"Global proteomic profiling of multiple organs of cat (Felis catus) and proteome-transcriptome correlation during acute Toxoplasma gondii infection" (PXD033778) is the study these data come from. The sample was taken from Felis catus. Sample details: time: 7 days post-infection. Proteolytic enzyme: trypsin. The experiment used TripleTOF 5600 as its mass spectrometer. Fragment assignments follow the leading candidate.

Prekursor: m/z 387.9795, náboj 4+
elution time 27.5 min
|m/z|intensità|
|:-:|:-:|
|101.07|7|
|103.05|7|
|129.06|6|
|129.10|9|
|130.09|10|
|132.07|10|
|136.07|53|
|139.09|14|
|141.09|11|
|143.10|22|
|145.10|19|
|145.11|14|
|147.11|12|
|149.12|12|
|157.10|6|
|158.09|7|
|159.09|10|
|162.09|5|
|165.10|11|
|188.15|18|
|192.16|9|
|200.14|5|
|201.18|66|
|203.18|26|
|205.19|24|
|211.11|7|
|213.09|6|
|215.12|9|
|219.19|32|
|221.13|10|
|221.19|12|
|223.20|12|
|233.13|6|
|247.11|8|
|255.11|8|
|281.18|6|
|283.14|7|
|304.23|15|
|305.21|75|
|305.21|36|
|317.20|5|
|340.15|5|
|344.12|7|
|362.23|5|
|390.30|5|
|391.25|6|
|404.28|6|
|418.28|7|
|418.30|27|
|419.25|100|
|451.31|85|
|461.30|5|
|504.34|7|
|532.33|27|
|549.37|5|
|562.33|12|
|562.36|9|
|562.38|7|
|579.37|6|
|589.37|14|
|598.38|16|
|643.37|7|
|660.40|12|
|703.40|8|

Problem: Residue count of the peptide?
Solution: Peptide length = 8 residues.

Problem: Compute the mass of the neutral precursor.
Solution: The m/z less the proton mass (1.00728), all multiplied by 4, is 1547.889 Da.

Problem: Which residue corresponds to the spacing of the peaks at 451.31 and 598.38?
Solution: The difference is 147.07, which corresponds to phenylalanine (F), residue mass 147.07.

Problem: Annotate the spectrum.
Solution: 451.31: y(1) +K(+304.21); 598.38: y(2) +F; 419.25: b(1) +(+304.21)-N; 532.33: b(2) +I; 589.37: b(3) +G; 703.40: b(4) +N; 391.25: a(1); 504.34: a(2); 305.21: intact tag

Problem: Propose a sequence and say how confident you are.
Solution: (+304.21)-NIGNTFFK(+304.21)
Confidence in the match: 0.99

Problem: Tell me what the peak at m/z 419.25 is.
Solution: Identity of m/z 419.25: b(1) - the first residue (N), charge 1+.

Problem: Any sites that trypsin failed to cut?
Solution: None.

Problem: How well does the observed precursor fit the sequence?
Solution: m/z calculated: 387.9803. Resulting error: -2.1 ppm.